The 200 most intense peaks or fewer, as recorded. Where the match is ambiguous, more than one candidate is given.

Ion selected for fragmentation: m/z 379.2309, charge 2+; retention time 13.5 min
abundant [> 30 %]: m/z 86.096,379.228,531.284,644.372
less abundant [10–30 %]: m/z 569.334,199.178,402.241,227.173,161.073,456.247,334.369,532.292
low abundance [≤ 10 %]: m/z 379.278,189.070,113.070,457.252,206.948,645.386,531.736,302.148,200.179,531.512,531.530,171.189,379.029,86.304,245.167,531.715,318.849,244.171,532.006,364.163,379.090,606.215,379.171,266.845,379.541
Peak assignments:
86.096,immonium L/I
199.178,a2
227.173,b2
379.228,p++
402.241,y4
531.284,y5
569.334,b5
644.372,y6
Possible identities:
* LLERGLG (weak)
* LLERGIG (weak)
I/L variants: identical fragment masses.
Measured neutral mass: 756.447 Da

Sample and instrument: Protease used: trypsin. The technique used to fragment the peptides was CID.